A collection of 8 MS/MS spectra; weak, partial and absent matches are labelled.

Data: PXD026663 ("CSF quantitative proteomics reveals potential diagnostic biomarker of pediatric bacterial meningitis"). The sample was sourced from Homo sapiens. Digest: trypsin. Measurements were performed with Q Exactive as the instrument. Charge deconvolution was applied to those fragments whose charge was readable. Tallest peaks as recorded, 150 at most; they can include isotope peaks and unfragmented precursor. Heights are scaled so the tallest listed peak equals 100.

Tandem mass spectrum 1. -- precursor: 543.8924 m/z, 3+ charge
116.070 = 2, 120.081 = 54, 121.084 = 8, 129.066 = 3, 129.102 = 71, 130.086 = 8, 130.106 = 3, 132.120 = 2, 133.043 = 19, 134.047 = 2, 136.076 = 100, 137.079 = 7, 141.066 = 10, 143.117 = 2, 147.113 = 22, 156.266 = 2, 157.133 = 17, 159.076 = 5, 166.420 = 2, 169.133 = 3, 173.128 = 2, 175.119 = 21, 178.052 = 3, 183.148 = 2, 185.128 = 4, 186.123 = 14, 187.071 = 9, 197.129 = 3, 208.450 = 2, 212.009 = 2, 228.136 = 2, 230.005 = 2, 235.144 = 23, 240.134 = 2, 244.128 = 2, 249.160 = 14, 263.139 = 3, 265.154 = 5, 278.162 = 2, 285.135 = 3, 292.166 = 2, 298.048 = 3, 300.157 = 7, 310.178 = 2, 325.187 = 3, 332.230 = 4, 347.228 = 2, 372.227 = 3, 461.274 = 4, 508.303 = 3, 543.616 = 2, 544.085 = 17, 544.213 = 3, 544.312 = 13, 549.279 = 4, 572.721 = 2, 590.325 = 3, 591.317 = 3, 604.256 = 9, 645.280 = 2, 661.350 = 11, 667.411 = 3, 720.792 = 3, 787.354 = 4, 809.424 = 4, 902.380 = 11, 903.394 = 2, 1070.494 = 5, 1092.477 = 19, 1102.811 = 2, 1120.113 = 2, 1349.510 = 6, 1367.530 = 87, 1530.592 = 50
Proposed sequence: VYC[Carbamidomethyl]DFSTGETC[Carbamidomethyl]IR plus a sodium ion in place of a proton (+21.982 Da), site not determined
Match confidence: 85%
Could also be: none of these [15%]
Source protein: Collagen alpha-2(I) chain (COL1A2, P08123) | Protein's organism: Homo sapiens | Precursor neutral mass: 1628.655 Da
Fragment assignments: imm. F = 120.081, imm. F+i = 121.084, imm. C(cam) = 133.043, imm. C(cam)+i = 134.047, imm. Y = 136.076, imm. Y+i = 137.079, int(TG-18) = 141.066, int(TG) = 159.076, y(1) = 175.119, a(2) = 235.144, b(2) = 263.139, y(4) = 549.279, y(10)^2 = 604.256, y(9) = 1092.477, y(11)-18 = 1349.510, y(11) = 1367.530, y(12) = 1530.592

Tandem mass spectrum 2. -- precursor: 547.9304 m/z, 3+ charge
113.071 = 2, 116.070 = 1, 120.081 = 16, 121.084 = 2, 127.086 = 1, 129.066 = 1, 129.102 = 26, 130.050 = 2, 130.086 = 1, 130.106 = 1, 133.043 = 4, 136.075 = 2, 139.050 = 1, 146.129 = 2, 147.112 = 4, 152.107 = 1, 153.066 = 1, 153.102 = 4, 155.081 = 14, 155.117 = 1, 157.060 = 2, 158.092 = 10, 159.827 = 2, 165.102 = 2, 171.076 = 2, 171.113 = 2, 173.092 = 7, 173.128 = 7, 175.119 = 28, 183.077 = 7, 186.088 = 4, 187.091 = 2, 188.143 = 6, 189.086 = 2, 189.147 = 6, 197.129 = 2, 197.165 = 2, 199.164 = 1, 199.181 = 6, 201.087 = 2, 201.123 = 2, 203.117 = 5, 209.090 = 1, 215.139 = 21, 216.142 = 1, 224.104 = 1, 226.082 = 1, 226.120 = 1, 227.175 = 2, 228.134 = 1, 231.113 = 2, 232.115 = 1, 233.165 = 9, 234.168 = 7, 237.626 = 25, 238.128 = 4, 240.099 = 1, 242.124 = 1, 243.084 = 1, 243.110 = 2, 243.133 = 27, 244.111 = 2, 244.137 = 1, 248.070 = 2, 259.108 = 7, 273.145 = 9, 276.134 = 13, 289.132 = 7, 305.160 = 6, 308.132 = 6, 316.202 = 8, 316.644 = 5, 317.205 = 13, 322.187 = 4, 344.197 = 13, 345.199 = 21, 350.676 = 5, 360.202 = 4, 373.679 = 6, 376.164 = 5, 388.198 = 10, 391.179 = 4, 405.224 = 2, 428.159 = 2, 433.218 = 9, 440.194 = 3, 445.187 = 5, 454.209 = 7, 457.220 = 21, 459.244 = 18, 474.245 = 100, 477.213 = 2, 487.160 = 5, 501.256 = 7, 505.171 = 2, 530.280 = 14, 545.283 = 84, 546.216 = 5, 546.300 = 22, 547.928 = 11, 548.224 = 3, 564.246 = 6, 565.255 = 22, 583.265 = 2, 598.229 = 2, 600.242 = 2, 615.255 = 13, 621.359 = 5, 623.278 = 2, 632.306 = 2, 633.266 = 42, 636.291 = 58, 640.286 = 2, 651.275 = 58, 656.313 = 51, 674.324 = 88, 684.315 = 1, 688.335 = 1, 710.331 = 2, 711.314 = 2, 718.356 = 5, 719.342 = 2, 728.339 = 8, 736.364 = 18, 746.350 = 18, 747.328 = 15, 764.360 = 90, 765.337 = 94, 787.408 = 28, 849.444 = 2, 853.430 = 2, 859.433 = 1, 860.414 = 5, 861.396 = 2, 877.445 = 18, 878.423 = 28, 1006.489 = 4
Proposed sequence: KC[Carbamidomethyl]STSSLLEAC[Carbamidomethyl]T[Dehydrated]FR
Match confidence: 90%
Could also be: none found
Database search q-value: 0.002 | Source protein: Serotransferrin (TF, P02787) | Protein's organism: Homo sapiens | Precursor neutral mass: 1640.769 Da
Fragment assignments: imm. F = 120.081, imm. F+i = 121.084, imm. C(cam) = 133.043, y(1)-17 = 158.092, y(1) = 175.119, y(3)^2 = 203.117, b(2) = 289.132, y(2)-17 = 305.160, y(2) = 322.187, b(7)-18^2 = 373.679, b(3) = 376.164, y(3)-17 = 388.198, y(3) = 405.224, b(4) = 477.213, precursor^3 = 547.928, b(5) = 564.246, y(4) = 565.255, a(6) = 623.278, b(6)-18 = 633.266, y(5) = 636.291, b(6) = 651.275, a(7) = 736.364, b(7)-18 = 746.350, b(7)-17 = 747.328, b(7) = 764.360, y(6) = 765.337, a(8) = 849.444, b(8)-18 = 859.433, b(8)-17 = 860.414, y(7)-17 = 861.396, b(8) = 877.445, y(7) = 878.423, b(9) = 1006.489

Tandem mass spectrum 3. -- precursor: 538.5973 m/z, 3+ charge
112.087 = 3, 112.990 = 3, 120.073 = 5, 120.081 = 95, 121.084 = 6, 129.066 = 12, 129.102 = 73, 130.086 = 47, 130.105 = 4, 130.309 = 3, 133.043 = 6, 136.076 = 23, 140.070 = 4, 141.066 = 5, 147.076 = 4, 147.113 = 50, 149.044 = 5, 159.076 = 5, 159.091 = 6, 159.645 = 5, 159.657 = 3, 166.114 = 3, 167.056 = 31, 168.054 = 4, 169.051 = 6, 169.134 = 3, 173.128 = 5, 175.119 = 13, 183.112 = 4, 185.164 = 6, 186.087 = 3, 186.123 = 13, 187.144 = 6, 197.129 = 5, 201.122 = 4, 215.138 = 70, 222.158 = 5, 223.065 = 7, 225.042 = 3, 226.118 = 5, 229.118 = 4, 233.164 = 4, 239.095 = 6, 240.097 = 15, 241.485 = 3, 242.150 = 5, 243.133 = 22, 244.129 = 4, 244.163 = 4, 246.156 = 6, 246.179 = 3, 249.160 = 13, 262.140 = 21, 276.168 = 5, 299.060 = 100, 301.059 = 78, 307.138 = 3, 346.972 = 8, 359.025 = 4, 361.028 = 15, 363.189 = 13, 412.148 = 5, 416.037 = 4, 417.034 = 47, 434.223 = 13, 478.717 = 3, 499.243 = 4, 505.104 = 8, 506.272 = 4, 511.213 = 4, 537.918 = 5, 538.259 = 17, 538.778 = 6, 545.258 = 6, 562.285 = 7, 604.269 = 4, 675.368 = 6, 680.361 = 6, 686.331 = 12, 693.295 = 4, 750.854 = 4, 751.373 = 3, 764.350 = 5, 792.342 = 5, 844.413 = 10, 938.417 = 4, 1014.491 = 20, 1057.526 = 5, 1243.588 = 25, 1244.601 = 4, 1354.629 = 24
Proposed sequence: LEQGENVFLQATDK + a sodium ion in place of a proton (+21.982 Da) (site open)
Match confidence: 90%
Could also be: none found
Source protein: Complement C1q subcomponent subunit B (C1QB, P02746) | Protein's organism: Homo sapiens | Precursor neutral mass: 1612.770 Da
Fragment assignments: imm. F = 120.081, imm. F+i = 121.084, y(1)-18 = 129.102, y(1)-17 = 130.086, y(1)-18+i = 130.105, y(1) = 147.113, a(2) = 215.138, b(2) = 243.133, y(2)-18 = 244.129, y(2) = 262.140, y(3) = 363.189, y(4) = 434.223, y(5)-17 = 545.258, y(5) = 562.285, y(6) = 675.368, y(12)^2 = 686.331, b(6) = 693.295, y(13)^2 = 750.854, a(7) = 764.350, b(7) = 792.342, y(11) = 1243.588, y(11)+i = 1244.601, y(12)-17 = 1354.629

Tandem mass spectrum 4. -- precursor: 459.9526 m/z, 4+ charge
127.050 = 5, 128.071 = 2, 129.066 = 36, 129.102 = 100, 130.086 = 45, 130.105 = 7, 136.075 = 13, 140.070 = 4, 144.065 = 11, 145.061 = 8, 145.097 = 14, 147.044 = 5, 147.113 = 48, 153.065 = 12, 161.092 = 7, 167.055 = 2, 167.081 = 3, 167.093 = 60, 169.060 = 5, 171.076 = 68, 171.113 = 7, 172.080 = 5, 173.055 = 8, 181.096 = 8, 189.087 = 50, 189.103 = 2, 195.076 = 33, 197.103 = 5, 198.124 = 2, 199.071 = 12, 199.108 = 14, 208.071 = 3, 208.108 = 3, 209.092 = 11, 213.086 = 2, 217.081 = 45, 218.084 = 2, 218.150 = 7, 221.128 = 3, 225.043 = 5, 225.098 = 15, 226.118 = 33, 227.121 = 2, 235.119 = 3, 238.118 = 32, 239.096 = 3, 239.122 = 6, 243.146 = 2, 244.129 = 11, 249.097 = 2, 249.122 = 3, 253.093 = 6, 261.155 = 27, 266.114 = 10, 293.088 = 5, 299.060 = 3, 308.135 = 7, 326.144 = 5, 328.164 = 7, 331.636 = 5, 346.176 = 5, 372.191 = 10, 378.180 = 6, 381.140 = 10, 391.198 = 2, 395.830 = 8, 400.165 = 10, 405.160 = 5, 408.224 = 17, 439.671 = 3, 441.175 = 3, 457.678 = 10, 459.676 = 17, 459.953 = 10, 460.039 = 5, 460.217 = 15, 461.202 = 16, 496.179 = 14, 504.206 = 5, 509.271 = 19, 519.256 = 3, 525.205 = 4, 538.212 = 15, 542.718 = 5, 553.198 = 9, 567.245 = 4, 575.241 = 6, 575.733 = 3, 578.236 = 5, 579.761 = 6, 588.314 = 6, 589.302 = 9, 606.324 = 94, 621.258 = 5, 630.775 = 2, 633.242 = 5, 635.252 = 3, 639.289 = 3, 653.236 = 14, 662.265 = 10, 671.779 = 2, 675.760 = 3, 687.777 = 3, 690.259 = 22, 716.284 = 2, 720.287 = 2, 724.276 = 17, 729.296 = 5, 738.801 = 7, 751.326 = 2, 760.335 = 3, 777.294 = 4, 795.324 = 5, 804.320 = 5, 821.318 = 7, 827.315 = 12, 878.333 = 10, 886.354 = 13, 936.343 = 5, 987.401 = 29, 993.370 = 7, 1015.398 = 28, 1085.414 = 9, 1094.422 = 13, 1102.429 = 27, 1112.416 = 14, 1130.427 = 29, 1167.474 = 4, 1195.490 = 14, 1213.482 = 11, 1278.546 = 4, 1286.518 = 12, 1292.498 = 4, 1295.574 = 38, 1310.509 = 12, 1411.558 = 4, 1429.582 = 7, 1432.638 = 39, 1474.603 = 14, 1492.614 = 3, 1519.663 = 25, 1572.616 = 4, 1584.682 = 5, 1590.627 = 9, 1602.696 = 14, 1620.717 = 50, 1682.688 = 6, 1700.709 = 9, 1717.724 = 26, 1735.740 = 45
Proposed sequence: TDTSHHD[Carbamidomethyl]QDHPTFNK
Match confidence: 25%
Could also be: TDTSHHDQD[Carbamidomethyl]HPTFNK [25%]; TDTSHH[Carbamidomethyl]DQDHPTFNK [10%]; TDTSHHDQDH[Carbamidomethyl]PTFNK [10%]; none of these [30%]
Precursor neutral mass: 1835.781 Da
Fragment assignments, taking the likeliest candidate: y(1)-18 = 129.102, y(1)-17 = 130.086, y(1)-18+i = 130.105, y(1) = 147.113, a(2) = 189.087, b(2)-18 = 199.071, b(2) = 217.081, b(2)+i = 218.084, y(2)-18 = 243.146, y(2)-17 = 244.129, y(2) = 261.155, int(TSH-18) = 308.135, int(TSH) = 326.144, int(PTF-18) = 328.164, int(PTF) = 346.176, y(6)^2 = 372.191, y(3)-17 = 391.198, b(4) = 405.160, y(3) = 408.224, int(DTSH) = 441.175, precursor^4 = 459.953, int(PTFN) = 460.217, y(4) = 509.271, int(HD[Carbamidomethyl]QD) = 553.198, y(9)^2 = 579.761, y(5)-18 = 588.314, y(5)-17 = 589.302, y(5) = 606.324, y(10)-18^2 = 639.289, y(12)-18^2 = 751.326, y(12)^2 = 760.335, b(9) = 1094.422, y(10)-17 = 1278.546, y(10) = 1295.574, b(11)-18 = 1310.509, b(12)-18 = 1411.558, b(12) = 1429.582, y(11) = 1432.638, y(12) = 1519.663, y(13)-18 = 1602.696, y(13) = 1620.717, y(14)-18 = 1717.724, y(14) = 1735.740

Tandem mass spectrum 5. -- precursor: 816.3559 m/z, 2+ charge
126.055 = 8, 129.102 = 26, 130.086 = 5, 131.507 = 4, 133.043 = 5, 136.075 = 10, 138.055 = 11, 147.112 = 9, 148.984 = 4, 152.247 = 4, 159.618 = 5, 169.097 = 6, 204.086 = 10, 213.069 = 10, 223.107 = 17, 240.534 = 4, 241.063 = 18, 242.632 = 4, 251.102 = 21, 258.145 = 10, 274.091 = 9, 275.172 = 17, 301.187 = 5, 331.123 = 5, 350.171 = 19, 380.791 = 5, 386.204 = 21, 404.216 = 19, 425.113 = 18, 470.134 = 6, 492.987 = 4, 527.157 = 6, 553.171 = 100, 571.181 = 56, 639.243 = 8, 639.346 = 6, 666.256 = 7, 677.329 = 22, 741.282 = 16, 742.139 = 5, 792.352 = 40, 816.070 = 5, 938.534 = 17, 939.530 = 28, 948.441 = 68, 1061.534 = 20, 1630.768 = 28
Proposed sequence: C[Pyro-carbamidomethyl]PDNTLGVDC[Carbamidomethyl]IEQK
Match confidence: 75%
Could also be: none of these [25%]
Precursor neutral mass: 1630.697 Da
Fragment assignments: y(1)-18 = 129.102, y(1)-17 = 130.086, imm. C(cam) = 133.043, y(1) = 147.112, a(2) = 213.069, b(2) = 241.063, y(2)-17 = 258.145, y(2) = 275.172, int(DNT) = 331.123, y(3)-18 = 386.204, y(3) = 404.216, b(4) = 470.134, b(5)-18 = 553.171, b(5) = 571.181, b(6)-18 = 666.256, y(5) = 677.329, b(7) = 741.282, y(6) = 792.352, y(8) = 948.441, y(9) = 1061.534

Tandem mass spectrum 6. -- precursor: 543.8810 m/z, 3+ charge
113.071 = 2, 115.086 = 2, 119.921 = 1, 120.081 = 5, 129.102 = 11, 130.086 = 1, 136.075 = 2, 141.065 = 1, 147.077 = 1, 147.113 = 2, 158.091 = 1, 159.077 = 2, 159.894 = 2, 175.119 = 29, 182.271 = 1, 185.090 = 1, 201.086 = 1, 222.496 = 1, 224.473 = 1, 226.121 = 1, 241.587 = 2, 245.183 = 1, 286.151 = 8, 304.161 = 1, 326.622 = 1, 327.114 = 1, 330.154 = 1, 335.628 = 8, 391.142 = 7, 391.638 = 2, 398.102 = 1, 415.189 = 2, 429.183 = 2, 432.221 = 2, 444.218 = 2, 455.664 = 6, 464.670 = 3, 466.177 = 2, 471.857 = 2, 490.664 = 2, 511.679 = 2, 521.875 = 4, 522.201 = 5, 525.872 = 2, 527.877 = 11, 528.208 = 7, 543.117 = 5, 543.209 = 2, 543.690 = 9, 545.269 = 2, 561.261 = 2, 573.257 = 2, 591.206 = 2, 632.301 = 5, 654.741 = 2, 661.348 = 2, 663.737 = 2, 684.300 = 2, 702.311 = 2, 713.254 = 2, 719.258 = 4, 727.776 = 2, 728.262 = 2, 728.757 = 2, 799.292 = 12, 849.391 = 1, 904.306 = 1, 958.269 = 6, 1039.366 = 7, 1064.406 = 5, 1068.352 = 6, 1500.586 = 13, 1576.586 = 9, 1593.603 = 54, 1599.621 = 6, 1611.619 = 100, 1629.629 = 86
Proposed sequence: ESAREEEEAEQER, carrying a calcium ion in place of two protons (+37.947 Da) at an undetermined site
Match confidence: 90%
Could also be: none found
Source protein: Neurosecretory protein VGF (VGF, O15240) | Protein's organism: Homo sapiens | Precursor neutral mass: 1628.621 Da
Fragment assignments: y(1)-17 = 158.091, y(1) = 175.119, y(2)-18 = 286.151, y(2) = 304.161, y(6)-18^2 = 391.142, y(6)-17^2 = 391.638, y(3)-17 = 415.189, y(3) = 432.221, b(4) = 444.218, y(7)-18^2 = 455.664, y(7)^2 = 464.670, y(11)^3 = 471.857, b(8)-18^2 = 490.664, a(5) = 545.269, y(4) = 561.261, b(5) = 573.257, b(10)-17^2 = 591.206, y(5) = 632.301, b(11)-18^2 = 654.741, b(11)^2 = 663.737, b(6)-18 = 684.300, b(6) = 702.311, b(12)-18^2 = 719.258, b(12)^2 = 728.262, y(6) = 799.292, y(8)-18 = 1039.366, y(12) = 1500.586, precursor = 1629.629

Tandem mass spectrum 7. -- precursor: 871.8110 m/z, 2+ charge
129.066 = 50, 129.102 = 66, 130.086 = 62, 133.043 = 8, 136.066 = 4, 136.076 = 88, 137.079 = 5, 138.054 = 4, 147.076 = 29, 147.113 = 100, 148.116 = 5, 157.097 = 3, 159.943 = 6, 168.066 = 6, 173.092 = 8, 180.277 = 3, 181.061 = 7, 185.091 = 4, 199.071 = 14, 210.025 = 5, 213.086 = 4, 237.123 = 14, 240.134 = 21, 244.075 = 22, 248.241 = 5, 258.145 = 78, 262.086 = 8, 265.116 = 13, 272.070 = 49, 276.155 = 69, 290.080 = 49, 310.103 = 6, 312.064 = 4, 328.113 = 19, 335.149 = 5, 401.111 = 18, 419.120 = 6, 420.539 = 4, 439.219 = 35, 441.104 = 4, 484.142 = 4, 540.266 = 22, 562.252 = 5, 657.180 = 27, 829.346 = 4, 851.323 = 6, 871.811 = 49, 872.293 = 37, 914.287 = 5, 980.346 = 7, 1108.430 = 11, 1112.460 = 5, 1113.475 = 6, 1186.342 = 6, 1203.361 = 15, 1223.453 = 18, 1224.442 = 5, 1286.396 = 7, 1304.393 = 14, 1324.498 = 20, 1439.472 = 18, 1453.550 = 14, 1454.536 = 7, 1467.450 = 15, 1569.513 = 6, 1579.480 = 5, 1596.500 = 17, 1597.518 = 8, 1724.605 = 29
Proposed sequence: EC[Carbamidomethyl]ETDQEC[Carbamidomethyl]ETYEK plus a sodium ion in place of a proton (+21.982 Da), site not determined
Match confidence: 90%
Could also be: none found
Source protein: WAP, Kazal, immunoglobulin, Kunitz and NTR domain-containing protein 2 (WFIKKN2, Q8TEU8) | Protein's organism: Homo sapiens | Precursor neutral mass: 1741.607 Da
Fragment assignments: y(1)-18 = 129.102, y(1)-17 = 130.086, imm. C(cam) = 133.043, imm. Y = 136.076, imm. Y+i = 137.079, y(1) = 147.113, y(1)+i = 148.116, int(TY-28) = 237.123, y(2)-18 = 258.145, a(2) = 262.086, int(TY) = 265.116, b(2)-18 = 272.070, y(2) = 276.155, b(2) = 290.080, int(E[Cation:Na]C[Carbamidomethyl]) = 312.064, b(3)-18 = 401.111, b(3) = 419.120, y(3) = 439.219, int(E[Cation:Na]C[Carbamidomethyl]E) = 441.104, y(4) = 540.266, y(6) = 829.346, precursor^2 = 871.811, b(7) = 914.287, y(7) = 980.346, y(8) = 1108.430, b(9)-17 = 1186.342, b(9) = 1203.361, y(9) = 1223.453, b(10)-18 = 1286.396, b(10) = 1304.393, y(10) = 1324.498, a(11) = 1439.472, y(11) = 1453.550, b(11) = 1467.450, b(12)-17 = 1579.480, b(12) = 1596.500

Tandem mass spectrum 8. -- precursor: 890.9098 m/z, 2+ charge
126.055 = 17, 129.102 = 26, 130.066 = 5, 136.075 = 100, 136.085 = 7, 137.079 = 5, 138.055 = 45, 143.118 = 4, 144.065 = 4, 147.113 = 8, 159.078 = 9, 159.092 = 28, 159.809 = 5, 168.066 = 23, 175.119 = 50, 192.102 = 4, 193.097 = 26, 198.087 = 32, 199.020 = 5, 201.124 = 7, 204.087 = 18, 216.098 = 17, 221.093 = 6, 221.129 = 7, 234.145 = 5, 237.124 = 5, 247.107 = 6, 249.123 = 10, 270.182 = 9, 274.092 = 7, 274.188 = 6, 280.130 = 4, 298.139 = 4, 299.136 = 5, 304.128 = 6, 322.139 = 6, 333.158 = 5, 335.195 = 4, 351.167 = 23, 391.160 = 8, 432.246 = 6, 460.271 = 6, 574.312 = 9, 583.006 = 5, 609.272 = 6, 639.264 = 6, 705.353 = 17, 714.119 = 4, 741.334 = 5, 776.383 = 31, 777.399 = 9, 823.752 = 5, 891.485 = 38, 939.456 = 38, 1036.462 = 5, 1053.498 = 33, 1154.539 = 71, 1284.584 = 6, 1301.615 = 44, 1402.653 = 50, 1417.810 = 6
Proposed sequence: ASGYTFTSYAMHW[Trp->Kynurenin]VR
Match confidence: 35%
Could also be: none of these [65%]
Precursor neutral mass: 1779.805 Da
Fragment assignments: imm. Y = 136.075, imm. Y+i = 137.079, b(2) = 159.078, imm. W = 159.092, y(1) = 175.119, int(GY-28) = 193.097, b(3)-18 = 198.087, b(3) = 216.098, int(GY) = 221.093, int(TF-28) = 221.129, int(TF) = 249.123, y(2) = 274.188, int(GYT-18) = 304.128, int(GYT) = 322.139, b(6)-18 = 609.272, y(8)-17 = 1036.462, y(8) = 1053.498, y(9) = 1154.539, y(10)-17 = 1284.584, y(10) = 1301.615, y(11) = 1402.653